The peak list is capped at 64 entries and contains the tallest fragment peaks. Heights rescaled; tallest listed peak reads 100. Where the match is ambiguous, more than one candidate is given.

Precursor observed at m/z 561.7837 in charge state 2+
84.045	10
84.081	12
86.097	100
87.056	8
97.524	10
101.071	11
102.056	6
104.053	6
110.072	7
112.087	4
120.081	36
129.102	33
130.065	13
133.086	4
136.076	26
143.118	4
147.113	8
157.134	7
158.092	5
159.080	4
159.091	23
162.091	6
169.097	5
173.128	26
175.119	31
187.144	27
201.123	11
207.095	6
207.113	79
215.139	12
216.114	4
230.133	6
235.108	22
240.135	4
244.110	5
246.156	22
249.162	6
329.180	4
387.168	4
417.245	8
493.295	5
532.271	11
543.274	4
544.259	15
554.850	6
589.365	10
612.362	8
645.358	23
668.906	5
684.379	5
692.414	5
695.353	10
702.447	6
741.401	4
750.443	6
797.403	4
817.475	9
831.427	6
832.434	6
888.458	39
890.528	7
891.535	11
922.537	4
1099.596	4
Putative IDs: {"SFGWLDLER": "99%"}
Mods: none
Elemental formula: C52H75N13O15
Monoisotopic mass: 1121.5506 Da
Share of listed intensity explained: 50%
Backbone bonds with an ion: 6 of 8
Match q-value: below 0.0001
Peak assignments:
| m/z | ion |
|---|---|
| 175.119 | y1 |
| 417.245 | y3 |
| 532.271 | y4 |
| 645.358 | y5 |
| 831.427 | y6 |
| 888.458 | y7 |
| 235.108 | b2 |
| 158.092 | y1-NH3 |
| 207.113 | a2 |
| 216.114 | internal GW-CO |
| 244.110 | internal GW |
| 84.045 | immonium E-H2O |
| 86.097 | immonium L/I |
| 102.056 | immonium E |
| 112.087 | immonium R-NH3 |
| 120.081 | immonium F |
| 159.091 | immonium W |
| 832.434 | y6 M+1 |

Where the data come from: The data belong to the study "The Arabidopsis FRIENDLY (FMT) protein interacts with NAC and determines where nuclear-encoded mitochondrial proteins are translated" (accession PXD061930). Organism(s): Arabidopsis thaliana. The sample: material: seedlings; time: 8 days growth, 6 h biotin labelling; medium: liquid medium; extract: streptavidin-purified biotinylated proteins, on-bead trypsin digest. The enzyme used for digestion was trypsin. Which instrument? Q Exactive Plus.